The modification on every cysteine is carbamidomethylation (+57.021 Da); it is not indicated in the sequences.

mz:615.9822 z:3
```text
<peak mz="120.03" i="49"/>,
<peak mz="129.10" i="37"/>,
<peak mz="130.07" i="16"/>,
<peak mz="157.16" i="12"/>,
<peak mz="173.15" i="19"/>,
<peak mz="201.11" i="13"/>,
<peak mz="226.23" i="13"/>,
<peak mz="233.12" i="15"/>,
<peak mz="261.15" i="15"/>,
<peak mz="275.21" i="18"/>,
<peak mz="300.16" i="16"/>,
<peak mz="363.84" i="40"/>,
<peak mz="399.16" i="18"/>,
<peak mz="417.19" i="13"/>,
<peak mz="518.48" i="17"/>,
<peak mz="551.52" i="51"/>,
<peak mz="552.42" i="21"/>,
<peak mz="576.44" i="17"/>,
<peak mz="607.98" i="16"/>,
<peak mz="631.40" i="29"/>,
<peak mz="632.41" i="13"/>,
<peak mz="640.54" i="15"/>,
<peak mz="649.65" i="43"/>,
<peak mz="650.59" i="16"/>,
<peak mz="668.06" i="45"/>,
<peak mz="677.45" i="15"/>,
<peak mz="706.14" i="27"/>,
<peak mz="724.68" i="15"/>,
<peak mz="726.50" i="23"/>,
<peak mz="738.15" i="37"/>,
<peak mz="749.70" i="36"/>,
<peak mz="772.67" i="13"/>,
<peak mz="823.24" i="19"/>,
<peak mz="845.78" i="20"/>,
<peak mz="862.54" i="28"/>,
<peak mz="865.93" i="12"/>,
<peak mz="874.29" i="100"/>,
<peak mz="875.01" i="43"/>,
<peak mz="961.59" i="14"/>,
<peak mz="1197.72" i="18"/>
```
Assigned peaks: 275.21 = y2; 576.44 = y4; 677.45 = y5; 300.16 = y7+++; 1197.72 = y9; 668.06 = y10++; 724.68 = y11++; 845.78 = y13++; 874.29 = y14++; 157.16 = b2; 399.16 = b4; 649.65 = b6; 631.40 = b6-H2O; 129.10 = a2 or y1-H2O; 632.41 = b6-H2O isotope; 650.59 = b6 isotope
Candidate: VGELLHWNGYTWDKK [very strong, 99%]
Chemical formula: C87H124N22O23 | Mass error: +2.1 ppm | Explained intensity: 43% | Protein's organism: Toxoplasma gondii

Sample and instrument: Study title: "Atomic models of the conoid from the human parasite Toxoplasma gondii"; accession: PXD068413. Species: Toxoplasma gondii. Protein digestion was performed with trypsin. Instrument = Orbitrap Eclipse. Fragments were measured at unit resolution, so match them within 0.5 m/z.